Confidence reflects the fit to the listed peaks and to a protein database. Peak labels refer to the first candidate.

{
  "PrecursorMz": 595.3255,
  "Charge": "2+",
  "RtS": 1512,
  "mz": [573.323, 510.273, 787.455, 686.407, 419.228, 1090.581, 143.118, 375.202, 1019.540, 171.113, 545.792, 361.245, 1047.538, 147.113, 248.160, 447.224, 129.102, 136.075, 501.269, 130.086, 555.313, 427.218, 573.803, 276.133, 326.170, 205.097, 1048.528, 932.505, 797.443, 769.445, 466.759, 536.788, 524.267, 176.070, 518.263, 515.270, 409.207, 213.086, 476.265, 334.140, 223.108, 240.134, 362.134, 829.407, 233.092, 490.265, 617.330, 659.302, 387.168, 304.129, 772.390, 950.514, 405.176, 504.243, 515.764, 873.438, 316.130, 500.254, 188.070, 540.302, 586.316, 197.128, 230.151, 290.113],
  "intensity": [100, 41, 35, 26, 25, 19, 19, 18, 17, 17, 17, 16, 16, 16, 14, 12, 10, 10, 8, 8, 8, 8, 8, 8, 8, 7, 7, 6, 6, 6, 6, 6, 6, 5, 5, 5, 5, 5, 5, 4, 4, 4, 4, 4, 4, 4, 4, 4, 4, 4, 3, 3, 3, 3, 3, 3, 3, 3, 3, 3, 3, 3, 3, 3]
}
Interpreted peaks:
m/z 147.113: y1 +K
m/z 248.160: y2 +T
m/z 361.245: y3 +L
m/z 573.323: y5 +PD
m/z 686.407: y6 +L
m/z 787.455: y7 +T
m/z 950.514: y8 +Y
m/z 1019.540: y9 +S[-18.0106]
m/z 510.273: y9(2+)
m/z 1090.581: y10 +A
m/z 545.792: y10(2+)
m/z 171.113: b2 +VA
m/z 240.134: b3 +S[-18.0106]
m/z 504.243: b5 +YT
m/z 617.330: b6 +L
m/z 829.407: b8 +PD
m/z 129.102: y1-18
m/z 130.086: y1-17
m/z 230.151: y2-18
m/z 555.313: y5-18
m/z 769.445: y7-18
m/z 932.505: y8-18
m/z 466.759: y8-18(2+)
m/z 501.269: y9-18(2+)
m/z 536.788: y10-18(2+)
m/z 143.118: a2
m/z 586.316: parent-18(2+)
m/z 205.097: internal S[-18.0106]Y-28
m/z 213.086: internal PD
m/z 233.092: internal S[-18.0106]Y
m/z 304.129: internal AS[-18.0106]Y
m/z 316.130: internal S[-18.0106]YT-18
m/z 326.170: internal LPD
m/z 334.140: internal S[-18.0106]YT
m/z 405.176: internal AS[-18.0106]YT
m/z 427.218: internal TLPD
m/z 447.224: internal S[-18.0106]YTL
m/z 136.075: immonium Y
Suggested sequence: VAS[-18.0106]YTLPDLTK
Probability: 80%
Other possibilities: VASYT[-18.0106]LPDLTK (5%); none of these (15%)
Same sequence; the site is what is uncertain.
From protein: Trimethylamine methyltransferase (CPZ25_013865, A0A4P9C9U6); Protein positions: 459-469

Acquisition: The material is from Eubacterium maltosivorans. Cell pellets were sonicated, reduced (DTT), denatured (urea), alkylated (acrylamide), cleaned up by PAC on speedbeads, trypsin-digested overnight; peptides analysed by nanoLC-MS/MS on an Orbitrap Exploris 480. Sample conditions: material: cells; medium: basal medium with 2.5 g/L peptone and 2.5 g/L yeast extract; treatment: betaine; dose: 20 mM; time: late exponential phase. The peptides result from digestion with trypsin. Measured on Orbitrap Exploris 480 (HCD).